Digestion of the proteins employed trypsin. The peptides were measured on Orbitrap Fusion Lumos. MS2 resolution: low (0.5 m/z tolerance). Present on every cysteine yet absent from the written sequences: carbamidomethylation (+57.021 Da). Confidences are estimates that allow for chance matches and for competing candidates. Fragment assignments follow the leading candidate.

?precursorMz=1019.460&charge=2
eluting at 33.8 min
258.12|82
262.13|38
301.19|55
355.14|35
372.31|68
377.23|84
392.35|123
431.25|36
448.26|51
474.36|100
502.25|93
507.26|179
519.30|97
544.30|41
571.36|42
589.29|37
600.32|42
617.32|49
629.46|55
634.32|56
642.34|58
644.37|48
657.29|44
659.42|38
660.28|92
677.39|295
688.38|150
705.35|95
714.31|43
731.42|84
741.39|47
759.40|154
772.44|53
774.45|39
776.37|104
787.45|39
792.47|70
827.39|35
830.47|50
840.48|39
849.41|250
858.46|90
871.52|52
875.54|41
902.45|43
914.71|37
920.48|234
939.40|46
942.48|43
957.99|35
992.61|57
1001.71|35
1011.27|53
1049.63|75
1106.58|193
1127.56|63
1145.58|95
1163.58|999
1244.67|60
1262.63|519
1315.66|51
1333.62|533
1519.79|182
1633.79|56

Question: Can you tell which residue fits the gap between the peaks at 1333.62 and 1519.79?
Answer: Gap 186.17: tryptophan (W), residue mass 186.08.

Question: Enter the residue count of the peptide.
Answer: A total of 21 residues.

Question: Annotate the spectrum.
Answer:
m/z 392.35: y4
m/z 507.26: y5
m/z 677.39: y7
m/z 792.47: y8
m/z 849.41: y9
m/z 920.48: y10
m/z 1049.63: y11
m/z 1106.58: y12
m/z 1163.58: y13
m/z 1262.63: y14
m/z 1333.62: y15
m/z 1519.79: y16
m/z 1633.79: y17
m/z 258.12: b3
m/z 519.30: b5
m/z 705.35: b6
m/z 776.37: b7
m/z 875.54: b8
m/z 659.42: y7-H2O
m/z 660.28: y7-NH3
m/z 774.45: y8-H2O
m/z 902.45: y10-H2O
m/z 1145.58: y13-H2O
m/z 1244.67: y14-H2O
m/z 1315.66: y15-H2O
m/z 502.25: b5-NH3
m/z 688.38: b6-NH3
m/z 759.40: b7-NH3
m/z 858.46: b8-NH3
m/z 377.23: a4

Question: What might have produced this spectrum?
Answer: AADFNWAVGGEAGDGIDSTGK
Estimated probability: 99%

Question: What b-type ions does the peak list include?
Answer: b3, b5, b6, b7 and b8.